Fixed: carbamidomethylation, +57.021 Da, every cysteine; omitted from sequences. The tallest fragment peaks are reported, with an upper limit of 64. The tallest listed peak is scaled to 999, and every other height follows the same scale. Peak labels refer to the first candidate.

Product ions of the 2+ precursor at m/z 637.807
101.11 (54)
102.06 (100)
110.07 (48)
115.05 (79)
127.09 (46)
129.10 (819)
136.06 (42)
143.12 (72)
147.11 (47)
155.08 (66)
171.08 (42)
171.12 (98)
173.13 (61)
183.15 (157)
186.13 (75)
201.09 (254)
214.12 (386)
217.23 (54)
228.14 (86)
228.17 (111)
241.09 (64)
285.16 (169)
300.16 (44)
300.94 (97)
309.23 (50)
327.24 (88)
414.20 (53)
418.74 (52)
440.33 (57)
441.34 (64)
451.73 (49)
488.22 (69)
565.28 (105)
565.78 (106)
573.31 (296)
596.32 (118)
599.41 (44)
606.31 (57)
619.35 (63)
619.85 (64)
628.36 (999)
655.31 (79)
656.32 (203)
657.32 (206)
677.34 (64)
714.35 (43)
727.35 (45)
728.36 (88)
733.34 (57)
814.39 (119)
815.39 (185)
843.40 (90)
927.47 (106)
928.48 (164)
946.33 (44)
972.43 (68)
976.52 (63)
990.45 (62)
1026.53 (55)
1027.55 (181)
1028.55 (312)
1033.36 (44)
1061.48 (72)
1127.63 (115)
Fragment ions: y6 733.34 | y8 +EQ 990.45 | y9 +A 1061.48 | b1 +[Carbamyl]-A 115.05 | b2 +V 214.12 | b3 +A 285.16 | b4 +E 414.20 | b8 927.47 | y2-H2O 201.09 | y7-H2O 843.40 | y8-H2O 972.43 | a2 186.13 | immonium K 101.11 | immonium E 102.06
Top hit: [Carbamyl]-AVAEQKEQEEA, very likely
Formula: C51H83N15O23
Theoretical neutral mass: 1273.5786 Da
Backbone bonds with an ion: 6 of 10
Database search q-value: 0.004
Protein: Large ribosomal subunit protein uL10 (rplJ, A0A1D2L463)
Position in protein: 158-168
Order taken from the database: K6-Q8, E9-A11

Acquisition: Sample conditions: material: bacterial cells; medium: meat simulation medium; time: exponential growth phase. Proteolysis was carried out with trypsin. Instrument: Q Exactive HF-X (fragmentation by HCD).